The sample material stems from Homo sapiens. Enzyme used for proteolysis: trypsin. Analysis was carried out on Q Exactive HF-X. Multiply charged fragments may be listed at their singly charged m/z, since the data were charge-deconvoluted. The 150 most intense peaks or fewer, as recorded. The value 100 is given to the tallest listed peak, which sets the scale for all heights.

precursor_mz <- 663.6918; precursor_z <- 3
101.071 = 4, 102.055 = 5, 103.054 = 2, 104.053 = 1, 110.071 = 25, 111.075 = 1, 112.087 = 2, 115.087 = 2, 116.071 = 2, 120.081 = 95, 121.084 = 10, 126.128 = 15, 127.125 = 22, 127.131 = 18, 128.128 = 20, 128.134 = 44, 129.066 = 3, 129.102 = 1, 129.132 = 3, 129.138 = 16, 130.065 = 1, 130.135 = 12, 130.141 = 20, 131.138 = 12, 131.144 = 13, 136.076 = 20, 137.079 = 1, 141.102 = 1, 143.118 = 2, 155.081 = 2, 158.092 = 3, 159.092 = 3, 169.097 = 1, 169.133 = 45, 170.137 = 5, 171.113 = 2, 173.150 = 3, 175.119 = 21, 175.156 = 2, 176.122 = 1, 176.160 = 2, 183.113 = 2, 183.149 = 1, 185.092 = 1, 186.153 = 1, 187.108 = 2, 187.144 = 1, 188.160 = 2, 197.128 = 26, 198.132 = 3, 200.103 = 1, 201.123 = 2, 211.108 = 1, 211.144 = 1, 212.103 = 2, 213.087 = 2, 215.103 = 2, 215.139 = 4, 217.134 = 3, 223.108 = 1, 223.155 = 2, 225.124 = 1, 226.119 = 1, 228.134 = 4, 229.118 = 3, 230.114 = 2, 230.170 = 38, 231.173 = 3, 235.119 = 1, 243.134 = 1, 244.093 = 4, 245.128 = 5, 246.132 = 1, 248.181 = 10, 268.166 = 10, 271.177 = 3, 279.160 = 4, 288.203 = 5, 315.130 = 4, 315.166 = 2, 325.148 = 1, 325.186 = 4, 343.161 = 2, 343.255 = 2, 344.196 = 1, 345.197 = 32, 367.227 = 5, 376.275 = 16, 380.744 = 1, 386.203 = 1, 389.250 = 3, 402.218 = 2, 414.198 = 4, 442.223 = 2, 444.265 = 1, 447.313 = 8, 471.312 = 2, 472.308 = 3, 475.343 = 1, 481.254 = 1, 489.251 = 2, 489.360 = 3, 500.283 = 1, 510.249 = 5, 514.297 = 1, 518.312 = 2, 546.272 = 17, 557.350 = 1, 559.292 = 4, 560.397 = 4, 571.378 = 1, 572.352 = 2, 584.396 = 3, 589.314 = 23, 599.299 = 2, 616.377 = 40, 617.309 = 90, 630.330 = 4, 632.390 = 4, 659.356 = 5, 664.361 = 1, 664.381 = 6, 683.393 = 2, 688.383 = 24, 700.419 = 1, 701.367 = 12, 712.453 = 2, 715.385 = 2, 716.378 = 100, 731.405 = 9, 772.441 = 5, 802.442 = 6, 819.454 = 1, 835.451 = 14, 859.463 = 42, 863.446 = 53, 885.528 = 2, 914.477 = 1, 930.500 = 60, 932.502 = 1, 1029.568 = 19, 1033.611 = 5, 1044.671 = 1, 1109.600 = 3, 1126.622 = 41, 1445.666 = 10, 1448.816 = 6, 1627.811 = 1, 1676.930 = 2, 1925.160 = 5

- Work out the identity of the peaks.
  b6 = 716.378, immonium F = 120.081, b5 = 617.309, y9 = 930.500, b7 = 863.446, PV-CO internal = 169.133, reporter ion = 128.134, y8 = 859.463, y11 = 1126.622, y5 = 616.377, whole tag = 230.170, b1 = 345.197, PV internal = 197.128, a6 = 688.383, a5 = 589.314, reporter ion = 127.125, y1 = 175.119, reporter ion = 128.128, reporter ion = 130.141, y10 = 1029.568, reporter ion = 127.131, b4 = 546.272, reporter ion = 129.138, reporter ion = 126.128, a7 = 835.451, reporter ion = 131.144, reporter ion = 131.138, reporter ion = 130.135, PVA internal = 268.166, immonium F M+1 = 121.084, y6 = 731.405, y7 = 802.442, y2 = 288.203, PV-CO internal M+1 = 170.137, FP internal = 245.128, GAD internal = 244.093, TL internal = 215.139, VQ internal = 228.134, immonium Q = 101.071, AGAD internal = 315.130, PVAG internal = 325.186, ADVQ internal = 414.198, y1-NH3 = 158.092, whole tag M+1 = 231.173, reporter ion = 129.132, y3 = 389.250, FP-CO internal = 217.134, GA internal = 129.066, y2-NH3 = 271.177, PV internal M+1 = 198.132, y11-NH3 = 1109.600, b2 = 402.218, DVQ internal = 343.161, SGAV internal = 315.166, DV-CO internal = 187.108, QT internal = 230.114, AV internal = 171.113, b3 = 489.251, b5-H2O = 599.299, immonium R-NH3 = 112.087, AV-CO internal = 143.118, DV internal = 215.103, QT-H2O internal = 212.103, VFP internal = 344.196, TL-CO internal = 187.144, AGA internal = 200.103, y1 M+1 = 176.122, y4-NH3 = 500.283, FP internal M+1 = 246.132

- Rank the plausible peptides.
  (tmt)-N(deam)GSGAVFPVAGADVQTLR
Estimated probability: 0.99

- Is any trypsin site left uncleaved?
  No missed cleavages.